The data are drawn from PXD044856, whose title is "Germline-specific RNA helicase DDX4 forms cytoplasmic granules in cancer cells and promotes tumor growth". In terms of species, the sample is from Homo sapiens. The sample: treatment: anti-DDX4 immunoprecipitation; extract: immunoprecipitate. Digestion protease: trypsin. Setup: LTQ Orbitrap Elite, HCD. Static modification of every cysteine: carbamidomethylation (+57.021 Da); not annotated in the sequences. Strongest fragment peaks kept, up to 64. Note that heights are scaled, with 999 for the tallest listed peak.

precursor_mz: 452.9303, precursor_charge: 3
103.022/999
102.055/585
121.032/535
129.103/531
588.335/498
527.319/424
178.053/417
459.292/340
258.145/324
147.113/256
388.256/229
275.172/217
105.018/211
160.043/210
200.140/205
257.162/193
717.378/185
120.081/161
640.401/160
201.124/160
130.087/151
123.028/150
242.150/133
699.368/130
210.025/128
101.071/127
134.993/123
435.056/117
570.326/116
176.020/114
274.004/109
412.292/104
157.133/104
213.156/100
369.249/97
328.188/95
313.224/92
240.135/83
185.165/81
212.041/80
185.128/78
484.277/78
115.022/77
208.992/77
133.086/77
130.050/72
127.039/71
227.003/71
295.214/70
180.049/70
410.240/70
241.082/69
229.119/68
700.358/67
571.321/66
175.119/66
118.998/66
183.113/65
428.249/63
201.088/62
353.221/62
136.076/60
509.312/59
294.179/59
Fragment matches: {"147.11": "y1 +K", "275.17": "y2 +Q", "388.26": "y3 +L", "459.29": "y4 +A", "588.34": "y5 +E", "717.38": "y6 +E", "200.14": "b2 +AK", "313.22": "b3 +L", "412.29": "b4 +V", "527.32": "b5 +D", "640.40": "b6 +L", "129.10": "y1-18", "130.09": "y1-17", "257.16": "y2-18", "258.15": "y2-17", "570.33": "y5-18", "699.37": "y6-18", "700.36": "y6-17", "183.11": "b2-17", "295.21": "b3-18", "509.31": "b5-18", "328.19": "LVD internal", "101.07": "imm Q", "102.06": "imm E"}
Rank 1: AKLVDLEEALQK
Confidence: 99%
Other possibilities: nothing close
PTMs: none
Formula: C60H105N15O20
Calculated monoisotopic mass: 1355.7660 Da
Backbone bonds with an ion: 10 of 11